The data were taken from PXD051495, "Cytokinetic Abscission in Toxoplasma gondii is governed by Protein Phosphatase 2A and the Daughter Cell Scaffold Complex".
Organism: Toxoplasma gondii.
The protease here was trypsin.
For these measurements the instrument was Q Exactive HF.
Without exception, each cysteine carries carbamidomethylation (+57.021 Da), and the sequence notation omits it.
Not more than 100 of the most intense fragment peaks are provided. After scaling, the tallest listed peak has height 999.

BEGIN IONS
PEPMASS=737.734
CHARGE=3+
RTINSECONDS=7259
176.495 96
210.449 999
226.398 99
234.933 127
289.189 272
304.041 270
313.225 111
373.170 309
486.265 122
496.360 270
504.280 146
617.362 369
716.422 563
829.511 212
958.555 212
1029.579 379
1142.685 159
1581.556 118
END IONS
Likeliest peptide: DSLGISDPNGILAEIVIDTIR - 0.90
Modified residues: none
Monoisotopic mass: 2210.1794 Da
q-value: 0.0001
Organism: Toxoplasma gondii
Marked peaks: 504.280 is y4; 617.362 is y5; 716.422 is y6; 829.511 is y7; 958.555 is y8; 1029.579 is y9; 1142.685 is y10; 373.170 is b4; 486.265 is b5